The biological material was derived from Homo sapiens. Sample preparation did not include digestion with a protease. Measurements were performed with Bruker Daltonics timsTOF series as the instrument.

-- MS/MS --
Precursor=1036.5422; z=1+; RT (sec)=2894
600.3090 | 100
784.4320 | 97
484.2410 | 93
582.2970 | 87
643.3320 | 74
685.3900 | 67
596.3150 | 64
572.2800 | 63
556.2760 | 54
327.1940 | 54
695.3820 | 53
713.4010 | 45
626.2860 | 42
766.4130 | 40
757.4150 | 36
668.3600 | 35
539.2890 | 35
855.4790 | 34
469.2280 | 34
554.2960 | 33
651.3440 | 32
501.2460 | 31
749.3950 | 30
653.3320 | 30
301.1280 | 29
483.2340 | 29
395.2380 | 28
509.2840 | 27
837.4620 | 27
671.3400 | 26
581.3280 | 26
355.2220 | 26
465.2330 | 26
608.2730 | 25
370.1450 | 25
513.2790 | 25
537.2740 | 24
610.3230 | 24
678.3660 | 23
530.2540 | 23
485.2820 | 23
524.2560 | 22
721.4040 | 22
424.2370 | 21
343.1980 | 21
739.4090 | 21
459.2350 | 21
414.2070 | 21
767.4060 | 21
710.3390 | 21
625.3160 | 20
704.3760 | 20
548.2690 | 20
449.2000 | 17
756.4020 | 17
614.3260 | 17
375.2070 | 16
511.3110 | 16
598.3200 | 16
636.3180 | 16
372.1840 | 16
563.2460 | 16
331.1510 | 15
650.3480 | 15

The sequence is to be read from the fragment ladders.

For the precursor at m/z 1036.5422 in charge state 1+, the neutral mass is 1035.535 Da.

b ladder (N-terminus first), start = proton (1.007):
b(n) 327.1940: +326.1867 = a gap that this step does not resolve
b(n) 513.2790: +186.0850 = W
b(n) 600.3090: +87.0300 = S
b(n) 713.4010: +113.0920 = L/I
b(n) 784.4320: +71.0310 = A
b(n) 855.4790: +71.0470 = A
Subtracting water and the last b ion from MH+: 163.05 = Y

From these steps alone: [326.1867]WSLAAY. L is written for L/I.

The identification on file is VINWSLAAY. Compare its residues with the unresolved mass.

VIN accounts for the 326.1867 gap (calc. 326.195).
Its calculated mass is 1035.539 Da, and the precursor gives 1035.535.

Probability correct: 99%
Fragment ions: 600.3090: b5; 784.4320: b7; 582.2970: b5-H2O; 685.3900: a6; 327.1940: b3; 695.3820: b6-H2O; 713.4010: b6; 766.4130: b7-H2O; 855.4790: b8; 501.2460: int INWS; 837.4620: b8-H2O; 513.2790: b4; 485.2820: a4; 524.2560: y5; 343.1980: int SLAA; 414.2070: int INW; 767.4060: b7-NH3; 710.3390: y6